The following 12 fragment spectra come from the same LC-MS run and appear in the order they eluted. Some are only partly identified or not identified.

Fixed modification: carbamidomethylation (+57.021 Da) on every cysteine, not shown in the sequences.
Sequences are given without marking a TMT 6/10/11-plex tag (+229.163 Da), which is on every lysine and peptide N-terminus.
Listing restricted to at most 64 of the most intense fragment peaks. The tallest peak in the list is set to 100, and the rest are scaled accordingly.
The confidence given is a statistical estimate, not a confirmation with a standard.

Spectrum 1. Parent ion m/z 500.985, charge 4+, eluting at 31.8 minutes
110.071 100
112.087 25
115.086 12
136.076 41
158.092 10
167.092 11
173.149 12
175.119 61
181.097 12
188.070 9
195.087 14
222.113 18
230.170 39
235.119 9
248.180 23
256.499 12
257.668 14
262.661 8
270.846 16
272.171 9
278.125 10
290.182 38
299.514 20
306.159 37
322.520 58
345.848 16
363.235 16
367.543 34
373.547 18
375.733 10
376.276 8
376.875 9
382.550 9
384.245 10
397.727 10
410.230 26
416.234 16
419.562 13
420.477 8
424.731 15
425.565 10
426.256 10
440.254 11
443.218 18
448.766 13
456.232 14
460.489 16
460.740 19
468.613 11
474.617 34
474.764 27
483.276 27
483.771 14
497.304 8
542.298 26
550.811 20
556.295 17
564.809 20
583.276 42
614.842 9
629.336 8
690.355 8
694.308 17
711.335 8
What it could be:
1) QRPRES(ph)YQM(ox)GHMR | good, 95%
Calculated monoisotopic mass: 1999.9073 Da
Backbone bonds with an ion: 6 of 12
From protein: Disintegrin and metalloproteinase domain-containing protein 10 (ADAM10, O14672)
Organism: Homo sapiens
Residues whose order the peaks leave open: Q1-R2, P3-R4, S6-G10
Fragment annotation: 175.119: y1 | 306.159: y2 | 443.218: y3 | 222.113: y3^2 | 257.668: b2^2 | 384.245: b4^2 | 256.499: b4^3 | 448.766: b5^2 | 299.514: b5^3 | 158.092: y1-NH3 | 583.276: y5-CH4SO | 711.335: y6-CH4SO | 497.304: b2-NH3 | 375.733: b4-NH3^2 | 440.254: b5-NH3^2 | 483.276: b6-H3PO4^2 | 564.809: b7-H3PO4^2 | 110.071: immonium H | 112.087: immonium R-NH3 | 136.076: immonium Y | 230.170: tag ion

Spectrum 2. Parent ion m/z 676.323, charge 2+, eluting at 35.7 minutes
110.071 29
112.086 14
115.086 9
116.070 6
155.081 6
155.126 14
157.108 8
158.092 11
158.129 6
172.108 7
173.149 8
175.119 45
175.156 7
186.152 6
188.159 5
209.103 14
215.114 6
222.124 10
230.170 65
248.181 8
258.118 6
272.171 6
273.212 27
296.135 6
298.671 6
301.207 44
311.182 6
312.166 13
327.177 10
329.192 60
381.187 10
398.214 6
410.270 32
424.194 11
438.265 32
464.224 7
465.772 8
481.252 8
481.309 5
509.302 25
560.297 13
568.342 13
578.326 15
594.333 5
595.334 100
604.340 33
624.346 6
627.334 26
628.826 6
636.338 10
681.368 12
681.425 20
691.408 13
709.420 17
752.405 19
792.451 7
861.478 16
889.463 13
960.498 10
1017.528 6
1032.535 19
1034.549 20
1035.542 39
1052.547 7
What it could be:
1) AHASLM(ox)S(ph)PGR | firm, 98%
Calculated monoisotopic mass: 1350.6318 Da
Backbone bonds with an ion: 6 of 9
From protein: Protein NPAT (NPAT, Q14207)
Organism: Homo sapiens
Residues whose order the peaks leave open: S4-L5, M6-S7, P8-G9
Fragment annotation: 175.119: y1 | 329.192: y3 | 301.207: b1 | 438.265: b2 | 509.302: b3 | 709.420: b5 | 157.108: y1-H2O | 158.092: y1-NH3 | 215.114: y2-NH3 | 311.182: y3-H2O | 312.166: y3-NH3 | 398.214: y4-H3PO4 | 578.326: b4-H2O | 691.408: b5-H2O | 792.451: b6-CH4SO | 273.212: a1 | 410.270: a2 | 481.309: a3 | 681.425: a5 | 627.334: precursor-H3PO4^2 | 296.135: HAS internal | 110.071: immonium H | 112.086: immonium R-NH3 | 230.170: tag ion

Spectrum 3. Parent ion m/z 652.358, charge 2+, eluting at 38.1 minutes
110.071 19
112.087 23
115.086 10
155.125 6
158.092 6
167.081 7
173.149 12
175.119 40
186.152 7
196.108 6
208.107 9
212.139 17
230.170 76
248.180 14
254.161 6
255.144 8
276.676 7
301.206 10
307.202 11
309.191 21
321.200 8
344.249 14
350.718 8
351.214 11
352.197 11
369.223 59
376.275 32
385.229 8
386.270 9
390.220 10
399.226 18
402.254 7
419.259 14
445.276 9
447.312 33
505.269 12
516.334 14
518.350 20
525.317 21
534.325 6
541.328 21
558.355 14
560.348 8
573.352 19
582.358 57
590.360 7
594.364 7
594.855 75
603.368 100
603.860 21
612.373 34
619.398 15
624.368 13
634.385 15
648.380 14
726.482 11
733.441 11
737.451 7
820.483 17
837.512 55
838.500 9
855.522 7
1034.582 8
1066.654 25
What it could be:
1) RPASLT(ph)PPR | firm, 99%
Calculated monoisotopic mass: 1302.7012 Da
Backbone bonds with an ion: 4 of 8
From protein: Ankyrin repeat domain-containing protein 53 (ANKRD53, Q8N9V6)
Organism: Homo sapiens
Residues whose order the peaks leave open: P2-S4, L5-T6
Fragment annotation: 175.119: y1 | 369.223: y3 | 386.270: b1 | 321.200: b4^2 | 158.092: y1-NH3 | 254.161: y2-H2O | 255.144: y2-NH3 | 351.214: y3-H2O | 352.197: y3-NH3 | 820.483: y8-H3PO4 | 624.368: b4-NH3 | 737.451: b5-NH3 | 837.512: b6-H3PO4 | 419.259: b6-H3PO4^2 | 603.368: precursor-H3PO4^2 | 112.087: immonium R-NH3 | 230.170: tag ion

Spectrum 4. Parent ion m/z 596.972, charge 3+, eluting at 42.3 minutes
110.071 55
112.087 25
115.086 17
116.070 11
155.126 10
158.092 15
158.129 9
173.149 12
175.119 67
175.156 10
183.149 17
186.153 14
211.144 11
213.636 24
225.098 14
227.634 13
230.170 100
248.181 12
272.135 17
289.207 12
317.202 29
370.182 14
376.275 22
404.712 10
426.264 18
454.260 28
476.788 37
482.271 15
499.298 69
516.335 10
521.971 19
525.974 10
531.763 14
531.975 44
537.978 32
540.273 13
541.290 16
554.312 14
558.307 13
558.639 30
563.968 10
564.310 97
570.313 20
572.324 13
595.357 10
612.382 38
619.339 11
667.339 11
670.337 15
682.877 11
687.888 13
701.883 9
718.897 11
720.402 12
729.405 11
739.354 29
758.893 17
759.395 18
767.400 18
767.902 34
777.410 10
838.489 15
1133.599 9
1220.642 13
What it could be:
1) SHSES(ph)PSRLPINR | firm, 99%
Calculated monoisotopic mass: 1787.8883 Da
Backbone bonds with an ion: 8 of 12
From protein: Adenomatous polyposis coli protein (APC, P25054)
Organism: Homo sapiens
Residues whose order the peaks leave open: P6-R8, P10-N12
Fragment annotation: 175.119: y1 | 499.298: y4 | 612.382: y5 | 476.788: y8^2 | 317.202: b1 | 454.260: b2 | 227.634: b2^2 | 541.290: b3 | 670.337: b4 | 158.092: y1-NH3 | 272.135: y2-NH3 | 482.271: y4-NH3 | 595.357: y5-NH3 | 838.489: y7-NH3 | 619.339: y11-H3PO4^2 | 739.354: b5-H3PO4 | 370.182: b5-H3PO4^2 | 540.273: b8-H3PO4^2 | 701.883: b11-H3PO4^2 | 289.207: a1 | 426.264: a2 | 564.310: precursor-H3PO4^3 | 183.149: LP-CO internal | 211.144: LP internal | 225.098: HS internal | 110.071: immonium H | 112.087: immonium R-NH3 | 230.170: tag ion

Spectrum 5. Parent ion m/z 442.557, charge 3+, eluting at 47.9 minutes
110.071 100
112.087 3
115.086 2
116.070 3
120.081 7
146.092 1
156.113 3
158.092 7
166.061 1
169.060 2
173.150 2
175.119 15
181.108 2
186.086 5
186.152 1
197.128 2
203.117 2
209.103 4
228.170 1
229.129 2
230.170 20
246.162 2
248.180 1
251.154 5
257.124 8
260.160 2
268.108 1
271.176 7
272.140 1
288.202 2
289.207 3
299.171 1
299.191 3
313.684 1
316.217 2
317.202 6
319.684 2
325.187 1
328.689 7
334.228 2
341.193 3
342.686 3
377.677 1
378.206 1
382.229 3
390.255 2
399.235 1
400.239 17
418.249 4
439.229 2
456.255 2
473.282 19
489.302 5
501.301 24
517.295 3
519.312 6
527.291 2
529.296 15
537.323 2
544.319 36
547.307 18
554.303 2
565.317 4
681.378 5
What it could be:
1) ST(ph)FHAGQLR | good, 90%
2) S(ph)TFHAGQLR | speculative, 10%
Too few site-determining ions to place the modification firmly.
Calculated monoisotopic mass: 1324.6492 Da
Backbone bonds with an ion: 6 of 8
From protein: Serine/threonine-protein kinase MARK2 (MARK2, Q7KZI7)
Organism: Homo sapiens
Residues whose order the peaks leave open: T2-F3, G6-Q7
Fragment annotation for the leading candidate: 175.119: y1 | 288.202: y2 | 473.282: y4 | 544.319: y5 | 681.378: y6 | 341.193: y6^2 | 317.202: b1 | 158.092: y1-NH3 | 271.176: y2-NH3 | 399.235: y3-NH3 | 456.255: y4-NH3 | 527.291: y5-NH3 | 400.239: b2-H3PO4 | 547.307: b3-H3PO4 | 342.686: b4-H3PO4^2 | 378.206: b5-H3PO4^2 | 289.207: a1 | 181.108: HA-CO internal | 186.086: GQ internal | 209.103: HA internal | 257.124: AGQ internal | 299.171: GQL internal | 110.071: immonium H | 112.087: immonium R-NH3 | 120.081: immonium F | 230.170: tag ion

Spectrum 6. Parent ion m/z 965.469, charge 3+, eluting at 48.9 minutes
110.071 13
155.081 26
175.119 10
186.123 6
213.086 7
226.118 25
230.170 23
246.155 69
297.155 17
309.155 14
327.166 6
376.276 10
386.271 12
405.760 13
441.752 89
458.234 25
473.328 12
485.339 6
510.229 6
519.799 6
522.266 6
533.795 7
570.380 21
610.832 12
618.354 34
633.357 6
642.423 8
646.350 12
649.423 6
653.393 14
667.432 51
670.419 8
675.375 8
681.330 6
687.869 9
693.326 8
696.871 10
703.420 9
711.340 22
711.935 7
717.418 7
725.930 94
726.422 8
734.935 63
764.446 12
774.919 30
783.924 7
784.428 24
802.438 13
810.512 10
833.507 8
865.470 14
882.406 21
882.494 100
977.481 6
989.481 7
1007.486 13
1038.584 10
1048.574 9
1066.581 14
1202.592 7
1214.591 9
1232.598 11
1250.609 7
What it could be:
1) VRGGAPDPSPGATATPGAPAQPSS(ph)PDAR | fair, 70%
2) VRGGAPDPSPGATATPGAPAQPS(ph)SPDAR | speculative, 15%
Too few site-determining ions to place the modification firmly.
From protein: Zinc finger and BTB domain-containing protein 7A (ZBTB7A, O95365)
Organism: Homo sapiens
Fragment annotation for the leading candidate: 175.119: y1 | 246.155: y2 | 458.234: y4 | 485.339: b2 | 670.419: b5 | 882.494: b7 | 441.752: b7^2 | 1066.581: b9 | 533.795: b9^2 | 610.832: b11^2 | 646.350: b12^2 | 696.871: b13^2 | 711.340: y7-H3PO4 | 1007.486: y10-H3PO4 | 1232.598: y13-H3PO4 | 653.393: b5-NH3 | 865.470: b7-NH3 | 1048.574: b9-H2O | 687.869: b13-H2O^2 | 642.423: a5 | 1038.584: a9 | 226.118: GAP internal | 297.155: PAQ internal | 327.166: PGAT internal | 522.266: PGAPAQ internal | 230.170: tag ion

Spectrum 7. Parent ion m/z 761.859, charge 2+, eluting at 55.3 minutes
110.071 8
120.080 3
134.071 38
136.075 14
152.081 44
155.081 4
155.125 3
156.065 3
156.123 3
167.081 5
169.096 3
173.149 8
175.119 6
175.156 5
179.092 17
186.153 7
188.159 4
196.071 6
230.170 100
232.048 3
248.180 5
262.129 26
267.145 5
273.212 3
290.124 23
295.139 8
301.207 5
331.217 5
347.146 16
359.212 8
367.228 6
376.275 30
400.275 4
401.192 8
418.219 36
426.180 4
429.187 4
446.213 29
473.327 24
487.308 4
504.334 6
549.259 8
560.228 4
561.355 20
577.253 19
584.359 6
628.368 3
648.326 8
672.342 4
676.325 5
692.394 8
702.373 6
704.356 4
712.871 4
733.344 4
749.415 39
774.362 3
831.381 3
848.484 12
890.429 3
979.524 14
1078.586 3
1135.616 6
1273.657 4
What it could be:
1) FY(ph)IGGVSEDAR | good, 90%
Calculated monoisotopic mass: 1521.7068 Da
Backbone bonds with an ion: 4 of 10
From protein: Protocadherin-15 (PCDH15, Q96QU1)
Organism: Homo sapiens
Residues whose order the peaks leave open: F1-I3, S7-A10
Fragment annotation: 175.119: y1 | 577.253: y5 | 676.325: y6 | 733.344: b3 | 560.228: y5-NH3 | 712.871: precursor-H3PO4^2 | 120.080: immonium F | 136.075: immonium Y | 230.170: tag ion

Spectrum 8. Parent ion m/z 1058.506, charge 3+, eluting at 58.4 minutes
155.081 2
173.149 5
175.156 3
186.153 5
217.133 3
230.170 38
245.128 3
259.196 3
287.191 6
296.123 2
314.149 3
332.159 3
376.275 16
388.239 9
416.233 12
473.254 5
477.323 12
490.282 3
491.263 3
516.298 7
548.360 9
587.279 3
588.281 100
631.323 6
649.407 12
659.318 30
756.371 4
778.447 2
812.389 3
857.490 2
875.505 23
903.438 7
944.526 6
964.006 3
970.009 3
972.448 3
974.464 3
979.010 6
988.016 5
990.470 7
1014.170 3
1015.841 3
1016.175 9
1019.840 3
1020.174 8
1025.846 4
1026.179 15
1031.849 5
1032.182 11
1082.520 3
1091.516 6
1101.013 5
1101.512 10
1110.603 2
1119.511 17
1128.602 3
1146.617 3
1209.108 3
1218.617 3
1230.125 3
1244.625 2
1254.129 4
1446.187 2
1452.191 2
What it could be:
1) GEGDAPFSEPGTTSTQRPSS(ph)PETATK | good, 85%
Calculated monoisotopic mass: 3172.4967 Da
Backbone bonds with an ion: 16 of 25
From protein: Serine/arginine repetitive matrix protein 2 (SRRM2, Q9UQ35)
Organism: Homo sapiens
Residues whose order the peaks leave open: P10-R17, P18-S20
Fragment annotation: 376.275: y1 | 477.323: y2 | 548.360: y3 | 649.407: y4 | 778.447: y5 | 875.505: y6 | 287.191: b1 | 416.233: b2 | 473.254: b3 | 588.281: b4 | 659.318: b5 | 756.371: b6 | 903.438: b7 | 990.470: b8 | 1119.511: b9 | 974.464: b17^2 | 857.490: y6-H2O | 944.526: y7-H3PO4 | 1128.602: y9-H3PO4 | 979.010: y17-H3PO4^2 | 1209.108: y21-H3PO4^2 | 1244.625: y22-H3PO4^2 | 1101.512: b9-H2O | 1101.013: b20-H3PO4^2 | 259.196: a1 | 388.239: a2 | 631.323: a5 | 1091.516: a9 | 1025.846: precursor-H3PO4^3 | 155.081: PG internal | 217.133: PF-CO internal | 245.128: PF internal | 314.149: PFS-H2O internal | 332.159: PFS internal | 230.170: tag ion

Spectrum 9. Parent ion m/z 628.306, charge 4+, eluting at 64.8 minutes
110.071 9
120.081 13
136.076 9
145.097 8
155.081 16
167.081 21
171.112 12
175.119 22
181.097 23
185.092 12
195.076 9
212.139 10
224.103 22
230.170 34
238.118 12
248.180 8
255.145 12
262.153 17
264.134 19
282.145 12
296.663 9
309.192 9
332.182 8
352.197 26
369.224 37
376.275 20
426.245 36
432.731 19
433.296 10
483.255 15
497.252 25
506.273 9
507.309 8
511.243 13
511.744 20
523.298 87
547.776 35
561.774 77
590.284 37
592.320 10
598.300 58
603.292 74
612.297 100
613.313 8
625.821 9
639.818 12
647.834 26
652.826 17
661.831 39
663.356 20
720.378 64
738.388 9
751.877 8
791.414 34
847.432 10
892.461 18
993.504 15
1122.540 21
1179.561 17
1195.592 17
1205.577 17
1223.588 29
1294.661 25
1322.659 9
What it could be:
1) RYWEEETVPTTAGAS(ph)PGPPR | firm, 99%
Calculated monoisotopic mass: 2509.1842 Da
Backbone bonds with an ion: 9 of 19
From protein: WD repeat-containing protein 46 (WDR46, O15213)
Organism: Homo sapiens
Residues whose order the peaks leave open: R1-E4, P9-S15
Fragment annotation: 175.119: y1 | 369.224: y3 | 426.245: y4 | 523.298: y5 | 262.153: y5^2 | 432.731: b4^2 | 993.504: b5 | 497.252: b5^2 | 1122.540: b6 | 561.774: b6^2 | 1223.588: b7 | 612.297: b7^2 | 1322.659: b8 | 661.831: b8^2 | 255.145: y2-NH3 | 352.197: y3-NH3 | 506.273: y5-NH3 | 592.320: y6-H3PO4 | 296.663: y6-H3PO4^2 | 663.356: y7-H3PO4 | 332.182: y7-H3PO4^2 | 720.378: y8-H3PO4 | 791.414: y9-H3PO4 | 892.461: y10-H3PO4 | 847.432: b4-NH3 | 1205.577: b7-H2O | 603.292: b7-H2O^2 | 652.826: b8-H2O^2 | 751.877: b10-H2O^2 | 1195.592: a7 | 1294.661: a8 | 155.081: PG internal | 136.076: immonium Y | 230.170: tag ion

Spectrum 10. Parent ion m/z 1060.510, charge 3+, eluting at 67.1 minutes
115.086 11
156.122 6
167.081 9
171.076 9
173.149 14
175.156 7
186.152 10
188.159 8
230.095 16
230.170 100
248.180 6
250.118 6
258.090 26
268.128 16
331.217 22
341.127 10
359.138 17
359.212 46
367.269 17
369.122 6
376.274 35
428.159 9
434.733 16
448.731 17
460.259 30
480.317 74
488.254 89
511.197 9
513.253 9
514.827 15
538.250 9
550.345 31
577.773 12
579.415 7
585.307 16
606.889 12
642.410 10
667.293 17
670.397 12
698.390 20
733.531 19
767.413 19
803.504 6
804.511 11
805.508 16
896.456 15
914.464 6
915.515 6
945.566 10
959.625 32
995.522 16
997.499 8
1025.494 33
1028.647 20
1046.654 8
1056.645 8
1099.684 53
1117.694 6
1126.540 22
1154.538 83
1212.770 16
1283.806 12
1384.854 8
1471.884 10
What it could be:
1) EEPLS(ph)EEEPCTSTAIAS(ph)PEKK | firm, 99%
Calculated monoisotopic mass: 3178.5002 Da
Backbone bonds with an ion: 7 of 20
From protein: Nucleolar protein 58 (NOP58, Q9Y2X3)
Organism: Homo sapiens
Residues whose order the peaks leave open: S5-S17, P18-E19
Fragment annotation: 376.274: y1 | 733.531: y2 | 367.269: y2^2 | 959.625: y4 | 480.317: y4^2 | 359.212: b1 | 488.254: b2 | 585.307: b3 | 698.390: b4 | 1028.647: y5-H3PO4 | 514.827: y5-H3PO4^2 | 1099.684: y6-H3PO4 | 550.345: y6-H3PO4^2 | 1212.770: y7-H3PO4 | 606.889: y7-H3PO4^2 | 1283.806: y8-H3PO4 | 642.410: y8-H3PO4^2 | 1384.854: y9-H3PO4 | 1471.884: y10-H3PO4 | 915.515: y13-H3PO4^2 | 767.413: b5-H3PO4 | 896.456: b6-H3PO4 | 1025.494: b7-H3PO4 | 1154.538: b8-H3PO4 | 331.217: a1 | 460.259: a2 | 670.397: a4 | 230.095: PC-CO internal | 258.090: PC internal | 341.127: PCT-H2O internal | 359.138: PCT internal | 230.170: tag ion

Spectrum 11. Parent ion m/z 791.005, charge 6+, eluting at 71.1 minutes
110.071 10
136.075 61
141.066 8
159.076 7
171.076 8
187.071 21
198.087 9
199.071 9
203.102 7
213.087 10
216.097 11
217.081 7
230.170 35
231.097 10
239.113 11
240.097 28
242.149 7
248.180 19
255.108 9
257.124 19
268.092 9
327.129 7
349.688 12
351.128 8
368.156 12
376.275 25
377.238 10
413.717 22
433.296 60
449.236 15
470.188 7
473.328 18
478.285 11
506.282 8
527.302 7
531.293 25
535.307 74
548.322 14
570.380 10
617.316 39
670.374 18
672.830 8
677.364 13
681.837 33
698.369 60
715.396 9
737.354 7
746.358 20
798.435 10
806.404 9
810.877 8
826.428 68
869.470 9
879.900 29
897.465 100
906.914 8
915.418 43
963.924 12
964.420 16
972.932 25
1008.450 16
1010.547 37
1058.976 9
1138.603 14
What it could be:
1) FTGYQAIQQQSSSETEGEGGNTADAS(ph)S(ph)EEEGDRVEEDGK | speculative, 10%
2) FTGYQAIQQQS(ph)SSETEGEGGNTADASS(ph)EEEGDRVEEDGK | speculative, 5%
3) FTGYQAIQQQS(ph)S(ph)SETEGEGGNTADASSEEEGDRVEEDGK | speculative, 5%
4) FTGYQAIQQQS(ph)SS(ph)ETEGEGGNTADASSEEEGDRVEEDGK | speculative, 5%
Too few site-determining ions to place the modification firmly.
Fragment annotation for the leading candidate: 376.275: y1 | 433.296: y2 | 548.322: y3 | 677.364: y4 | 806.404: y5 | 531.293: y7^2 | 617.316: y9^2 | 681.837: y10^2 | 746.358: y11^2 | 810.877: y12^2 | 377.238: b1 | 478.285: b2 | 535.307: b3 | 698.369: b4 | 826.428: b5 | 897.465: b6 | 1010.547: b7 | 1138.603: b8 | 672.830: y10-H2O^2 | 737.354: y11-H2O^2 | 670.374: a4 | 798.435: a5 | 869.470: a6 | 141.066: TG-H2O internal | 159.076: TG internal | 187.071: EG internal | 198.087: QS-H2O internal | 199.071: SE-H2O internal | 203.102: ET-CO internal | 213.087: ET-H2O internal | 216.097: QS internal | 217.081: SE internal | 231.097: ET internal | 242.149: IQ internal | 257.124: QQ internal | 136.075: immonium Y | 230.170: tag ion

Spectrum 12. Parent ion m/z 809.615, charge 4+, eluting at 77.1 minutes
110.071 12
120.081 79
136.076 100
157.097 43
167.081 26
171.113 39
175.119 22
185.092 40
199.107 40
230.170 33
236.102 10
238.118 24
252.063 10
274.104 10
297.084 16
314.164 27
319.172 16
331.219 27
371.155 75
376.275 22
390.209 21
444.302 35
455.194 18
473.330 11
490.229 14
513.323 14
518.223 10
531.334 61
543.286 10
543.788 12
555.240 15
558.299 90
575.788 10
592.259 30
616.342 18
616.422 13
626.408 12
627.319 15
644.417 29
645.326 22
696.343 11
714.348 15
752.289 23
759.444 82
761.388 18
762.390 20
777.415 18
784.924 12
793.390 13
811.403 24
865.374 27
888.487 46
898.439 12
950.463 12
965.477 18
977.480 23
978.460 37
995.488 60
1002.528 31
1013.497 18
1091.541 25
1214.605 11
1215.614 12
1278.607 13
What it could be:
1) TISIDENM(ox)EPSPTGDFYPSPSS(ph)PAAGSR | good, 95%
Calculated monoisotopic mass: 3234.4267 Da
Backbone bonds with an ion: 13 of 27
From protein: Nuclear factor 1 B-type (NFIB, O00712)
Organism: Homo sapiens
Residues whose order the peaks leave open: M8-E9, P10-S19, P20-S22, P23-A24, G26-S27
Fragment annotation: 175.119: y1 | 319.172: y3 | 390.209: y4 | 558.299: y6 | 455.194: y9^2 | 331.219: b1 | 444.302: b2 | 531.334: b3 | 644.417: b4 | 759.444: b5 | 888.487: b6 | 1002.528: b7 | 1278.607: b9 | 627.319: y7-H3PO4 | 314.164: y7-H3PO4^2 | 714.348: y8-H3PO4 | 811.403: y9-H3PO4 | 898.439: y10-H3PO4 | 995.488: y11-H3PO4 | 513.323: b3-H2O | 626.408: b4-H2O | 1214.605: b9-CH4SO | 616.422: a4 | 157.097: PS-CO internal | 167.081: PS-H2O internal | 171.113: PT-CO internal | 185.092: PS internal | 199.107: PT internal | 274.104: TGD internal | 371.155: PTGD internal | 518.223: PTGDF internal | 555.240: PSPTGD internal | 120.081: immonium F | 136.076: immonium Y | 230.170: tag ion | 1215.614: b9-CH4SO isotope

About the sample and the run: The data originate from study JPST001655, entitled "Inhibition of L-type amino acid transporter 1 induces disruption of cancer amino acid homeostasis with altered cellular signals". Organism: Homo sapiens. Sample conditions: material: biliary tract cancer cells; strain: KKU-100; time: 15 min; extract: Fe(III)-IMAC phosphopeptide enrichment. The proteins were cleaved with trypsin. The instrument was Q Exactive.